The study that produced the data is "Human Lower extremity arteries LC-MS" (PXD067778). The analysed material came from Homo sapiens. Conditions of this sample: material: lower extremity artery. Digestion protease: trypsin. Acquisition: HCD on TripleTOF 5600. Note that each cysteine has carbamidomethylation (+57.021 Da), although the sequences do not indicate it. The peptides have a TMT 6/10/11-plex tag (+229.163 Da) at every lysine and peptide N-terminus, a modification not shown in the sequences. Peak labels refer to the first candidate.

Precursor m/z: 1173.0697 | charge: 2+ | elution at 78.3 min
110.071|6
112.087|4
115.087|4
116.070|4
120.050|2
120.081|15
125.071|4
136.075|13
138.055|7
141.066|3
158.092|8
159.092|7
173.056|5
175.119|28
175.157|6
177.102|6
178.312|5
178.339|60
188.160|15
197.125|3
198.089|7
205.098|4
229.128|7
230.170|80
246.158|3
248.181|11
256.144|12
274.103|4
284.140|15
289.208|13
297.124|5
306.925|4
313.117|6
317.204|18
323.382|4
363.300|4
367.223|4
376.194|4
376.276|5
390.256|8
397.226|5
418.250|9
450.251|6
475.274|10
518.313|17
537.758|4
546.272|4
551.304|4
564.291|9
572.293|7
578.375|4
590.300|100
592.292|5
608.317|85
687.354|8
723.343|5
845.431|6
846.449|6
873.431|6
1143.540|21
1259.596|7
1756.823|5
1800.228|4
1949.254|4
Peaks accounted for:
y1: 175.119
y2: 246.158
y4: 450.251
y5: 551.304
y6: 608.317
y7: 723.343
y11: 1143.540
b1: 317.204
b2: 418.250
b3: 475.274
b4: 590.300
b5: 687.354
b6: 873.431
b10: 1259.596
y1-17: 158.092
y2-17: 229.128
y3-17: 376.194
b4-18: 572.293
a1: 289.208
a2: 390.256
internal-GD: 173.056
internal-GF-28: 177.102
internal-GF: 205.098
internal-PW-28: 256.144
internal-TGD: 274.103
internal-PW: 284.140
internal-PWL: 397.226
imm R-17: 112.087
imm F: 120.081
imm Y: 136.075
imm W: 159.092
intact tag: 230.170
Match: STGDPWLTDGSYLDGTGFAR (very high, 99%)
Precursor mass error: +3.2 ppm
Intensity explained: 69%
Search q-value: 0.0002
Source protein: Laminin subunit alpha-5 (LAMA5, O15230)
Taxon: Homo sapiens
Neutral mass: 2344.125 Da
Residues whose order the peaks leave open: L7-D9, S11-L13, G17-F18